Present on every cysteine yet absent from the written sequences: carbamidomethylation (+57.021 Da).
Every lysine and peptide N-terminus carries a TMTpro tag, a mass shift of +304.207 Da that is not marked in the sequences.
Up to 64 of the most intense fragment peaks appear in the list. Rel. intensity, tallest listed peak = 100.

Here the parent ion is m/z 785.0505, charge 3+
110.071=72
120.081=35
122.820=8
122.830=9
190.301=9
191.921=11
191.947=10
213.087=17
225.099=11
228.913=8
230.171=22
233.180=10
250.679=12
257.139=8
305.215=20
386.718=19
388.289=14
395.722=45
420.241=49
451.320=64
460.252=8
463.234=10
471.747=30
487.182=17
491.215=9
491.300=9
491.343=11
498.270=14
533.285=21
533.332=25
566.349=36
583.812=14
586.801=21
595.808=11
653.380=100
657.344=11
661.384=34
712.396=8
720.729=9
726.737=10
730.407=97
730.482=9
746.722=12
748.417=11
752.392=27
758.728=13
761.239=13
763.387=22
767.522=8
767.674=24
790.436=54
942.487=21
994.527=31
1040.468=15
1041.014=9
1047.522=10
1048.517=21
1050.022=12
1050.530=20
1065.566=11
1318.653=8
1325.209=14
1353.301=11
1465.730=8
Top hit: DLQS[Phospho]PDFTAGFHSDK
Chance of being right: 0.99
Modified residues: phosphorylation on S4
Precursor error: +0.5 ppm
Share of listed intensity explained: 63%
Protein: Inhibitor of Bruton tyrosine kinase (Ibtk, Q6ZPR6)
Position in protein: 1043-1057
Taxon: Mus musculus
Order not fixed by the main ion series: L2-Q3, P5-D6, G10-F11
Marked peaks:
  451.320 y1
  566.349 y2
  653.380 y3
  790.436 y4
  395.722 y4(2+)
  994.527 y6
  1065.566 y7
  533.285 y7(2+)
  583.812 y8(2+)
  657.344 y9(2+)
  763.387 y11(2+)
  420.241 b1
  661.384 b3
  1040.468 b6
  386.718 y4-H2O(2+)
  460.252 y5-H2O(2+)
  730.407 b4-H3PO4
  942.487 b6-H3PO4
  1318.653 b10-H3PO4
  1465.730 b11-H3PO4
  752.392 prec-H3PO4(3+)
  213.087 internal-PD
  225.099 internal-HS
  110.071 H immonium
  120.081 F immonium
  305.215 cleaved tag

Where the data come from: The analysed material came from Mus musculus. Conditions of this sample: material: whole brain; time: postnatal day 21; extract: phosphopeptide immunoaffinity enrichment. Proteins were cut into peptides with trypsin. Note that the data were acquired on Orbitrap Fusion with HCD fragmentation.